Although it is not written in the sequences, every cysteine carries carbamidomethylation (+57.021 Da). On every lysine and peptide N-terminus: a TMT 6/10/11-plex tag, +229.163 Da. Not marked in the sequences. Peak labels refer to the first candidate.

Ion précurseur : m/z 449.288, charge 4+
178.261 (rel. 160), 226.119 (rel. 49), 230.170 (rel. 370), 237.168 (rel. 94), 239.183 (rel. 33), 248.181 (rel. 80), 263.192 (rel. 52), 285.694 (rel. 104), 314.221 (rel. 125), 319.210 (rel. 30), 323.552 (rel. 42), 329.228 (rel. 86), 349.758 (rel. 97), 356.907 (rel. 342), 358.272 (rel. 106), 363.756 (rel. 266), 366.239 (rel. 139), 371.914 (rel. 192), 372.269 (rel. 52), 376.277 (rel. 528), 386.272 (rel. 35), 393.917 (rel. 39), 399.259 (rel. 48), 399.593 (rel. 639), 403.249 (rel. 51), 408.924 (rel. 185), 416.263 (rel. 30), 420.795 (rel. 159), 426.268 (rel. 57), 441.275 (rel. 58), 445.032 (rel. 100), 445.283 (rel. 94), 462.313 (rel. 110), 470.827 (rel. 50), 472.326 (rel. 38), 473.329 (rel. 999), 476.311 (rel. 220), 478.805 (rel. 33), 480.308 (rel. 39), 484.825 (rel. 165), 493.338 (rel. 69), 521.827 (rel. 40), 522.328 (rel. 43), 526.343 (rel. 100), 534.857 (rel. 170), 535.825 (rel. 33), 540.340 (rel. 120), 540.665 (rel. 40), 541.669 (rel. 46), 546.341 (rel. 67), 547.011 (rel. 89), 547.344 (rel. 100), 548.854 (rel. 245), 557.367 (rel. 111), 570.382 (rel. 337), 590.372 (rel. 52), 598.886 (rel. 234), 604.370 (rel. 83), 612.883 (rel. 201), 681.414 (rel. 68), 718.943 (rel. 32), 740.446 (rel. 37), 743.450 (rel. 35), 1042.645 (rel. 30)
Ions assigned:
- y1 +K, 376.28
- y2 +P, 473.33
- y2(2+), 237.17
- y3 +P, 570.38
- y3(2+), 285.69
- b1 +R, 386.27
- b2(2+) +K, 372.27
- b3(2+) +P, 420.80
- b4(2+) +Q, 484.83
- b4(3+), 323.55
- b5(2+) +Q, 548.85
- b5(3+), 366.24
- b6(2+) +Q, 612.88
- b6(3+), 408.92
- b7(3+) +P, 441.28
- y4-NH3, 681.41
- b2-NH3(2+), 363.76
- b4-NH3(2+), 476.31
- b5-NH3(2+), 540.34
- b6-NH3(2+), 604.37
- precursor-NH3(4+), 445.03
- internal PQ, 226.12
- whole tag, 230.17
- precursor-NH3(4+) 13C, 445.28
Suggested sequence: RKPQQQPPK
Estimated confidence: confident, 99%
Close rivals: none in contention
PTMs: only the fixed ones
Bond coverage: 8 of 8
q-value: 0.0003
Protein match: Thioredoxin-related transmembrane protein 1 (Tmx1, G3ILB1)
Position in protein: 212-220
Taxon: Cricetulus griseus
Observed mass: 1793.123 Da
Residues whose order the peaks leave open: none

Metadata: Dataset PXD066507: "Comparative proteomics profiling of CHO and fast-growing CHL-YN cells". Sample from Cricetulus griseus. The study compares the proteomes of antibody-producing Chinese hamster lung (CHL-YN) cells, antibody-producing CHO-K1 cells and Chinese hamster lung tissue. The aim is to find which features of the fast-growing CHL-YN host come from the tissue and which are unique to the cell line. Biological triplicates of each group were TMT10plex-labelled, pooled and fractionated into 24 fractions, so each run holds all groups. Sample details: tmt channels: CHO-K1-IgG cells, CHL-YN-IgG cells, lung tissue (triplicates); fraction: 12. The proteins were cleaved with trypsin. Peptides were fragmented with HCD and the spectra were recorded on Orbitrap Fusion Lumos.